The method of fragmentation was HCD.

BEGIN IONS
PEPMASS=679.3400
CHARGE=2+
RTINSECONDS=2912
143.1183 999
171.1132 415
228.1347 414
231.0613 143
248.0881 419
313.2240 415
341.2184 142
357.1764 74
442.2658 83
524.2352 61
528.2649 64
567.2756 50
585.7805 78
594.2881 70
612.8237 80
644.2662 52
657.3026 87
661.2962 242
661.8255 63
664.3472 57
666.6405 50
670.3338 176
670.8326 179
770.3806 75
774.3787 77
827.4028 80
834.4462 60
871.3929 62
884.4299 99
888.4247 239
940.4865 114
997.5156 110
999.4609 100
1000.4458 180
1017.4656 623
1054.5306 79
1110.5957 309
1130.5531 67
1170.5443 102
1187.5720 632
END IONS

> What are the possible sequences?
GIGIENIHYLND
ID confidence: 99%

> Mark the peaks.
y2 at 248.0881 | y4 at 524.2352 | y5 at 661.2962 | y6 at 774.3787 | y7 at 888.4247 | y8 at 1017.4656 | y9 at 1130.5531 | y10 at 1187.5720 | y10^2 at 594.2881 | b2 at 171.1132 | b3 at 228.1347 | b4 at 341.2184 | b8 at 834.4462 | b9 at 997.5156 | b10 at 1110.5957 | b11^2 at 612.8237 | y2-NH3 at 231.0613 | y5-NH3 at 644.2662 | y7-NH3 at 871.3929 | y8-H2O at 999.4609 | y8-NH3 at 1000.4458 | y10-NH3 at 1170.5443 | y10-NH3^2 at 585.7805 | b6-NH3 at 567.2756 | a2 at 143.1183 | a4 at 313.2240 | parent-H2O^2 at 670.3338 | parent-NH3^2 at 670.8326 | int IEN at 357.1764

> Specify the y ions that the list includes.
y2, y4, y5, y6, y7, y8, y9 and y10.

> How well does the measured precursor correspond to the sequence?
Using the theoretical m/z of 679.3410, one obtains an error of -1.4 ppm.

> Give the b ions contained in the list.
b2, b3, b4, b8, b9, b10 and b11.